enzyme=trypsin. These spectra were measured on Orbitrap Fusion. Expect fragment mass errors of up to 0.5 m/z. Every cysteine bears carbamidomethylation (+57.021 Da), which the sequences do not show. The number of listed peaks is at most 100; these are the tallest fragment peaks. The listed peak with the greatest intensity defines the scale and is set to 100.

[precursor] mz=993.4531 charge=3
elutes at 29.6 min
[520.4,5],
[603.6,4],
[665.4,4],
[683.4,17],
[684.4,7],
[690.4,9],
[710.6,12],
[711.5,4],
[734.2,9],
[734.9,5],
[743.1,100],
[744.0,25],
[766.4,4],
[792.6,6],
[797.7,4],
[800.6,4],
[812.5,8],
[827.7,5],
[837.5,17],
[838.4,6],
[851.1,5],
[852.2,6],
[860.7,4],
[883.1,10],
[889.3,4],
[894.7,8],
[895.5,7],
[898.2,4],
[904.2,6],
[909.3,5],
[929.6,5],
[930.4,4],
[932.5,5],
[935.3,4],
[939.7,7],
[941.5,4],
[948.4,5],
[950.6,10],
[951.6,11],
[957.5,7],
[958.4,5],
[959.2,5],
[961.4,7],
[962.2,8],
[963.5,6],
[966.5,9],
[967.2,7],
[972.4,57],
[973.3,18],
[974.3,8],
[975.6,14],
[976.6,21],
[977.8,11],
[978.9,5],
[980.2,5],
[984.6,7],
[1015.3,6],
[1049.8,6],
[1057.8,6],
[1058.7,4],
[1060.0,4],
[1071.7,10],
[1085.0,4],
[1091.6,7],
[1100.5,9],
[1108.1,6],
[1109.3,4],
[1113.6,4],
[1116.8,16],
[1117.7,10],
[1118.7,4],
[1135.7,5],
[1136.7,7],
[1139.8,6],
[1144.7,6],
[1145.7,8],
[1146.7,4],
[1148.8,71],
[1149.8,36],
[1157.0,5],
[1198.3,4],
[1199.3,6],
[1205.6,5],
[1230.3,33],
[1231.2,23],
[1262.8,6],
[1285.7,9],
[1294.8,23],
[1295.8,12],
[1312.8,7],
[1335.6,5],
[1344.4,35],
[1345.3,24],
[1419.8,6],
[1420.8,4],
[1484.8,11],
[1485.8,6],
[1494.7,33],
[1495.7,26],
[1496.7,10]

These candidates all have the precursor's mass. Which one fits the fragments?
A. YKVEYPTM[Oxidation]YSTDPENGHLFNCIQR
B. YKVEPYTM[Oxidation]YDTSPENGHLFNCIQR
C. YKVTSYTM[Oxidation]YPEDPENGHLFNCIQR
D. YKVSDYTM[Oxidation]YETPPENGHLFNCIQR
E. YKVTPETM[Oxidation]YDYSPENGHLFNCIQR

A, which is YKVEYPTM[Oxidation]YSTDPENGHLFNCIQR. Looking at matched b and y ions, we get 22 for A, 18 for B, 14 for C, 12 for D and 13 for E.

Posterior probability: 0.99
Interpreted peaks: 520.4 b4; 665.4 b5-H2O; 683.4 b5; 684.4 b5 M+1; 690.4 y5; 743.1 y12++; 800.6 y13++; 837.5 y6; 838.4 y6 M+1; 851.1 y14++; 894.7 y15++; 950.6 y7; 1071.7 b18++; 1100.5 y18++; 1144.7 y9; 1148.8 y19++; 1230.3 y20++; 1285.7 y21-H2O++; 1294.8 y21++; 1344.4 y22++; 1484.8 y12; 1485.8 y12 M+1; 1494.7 b12; 1495.7 b12 M+1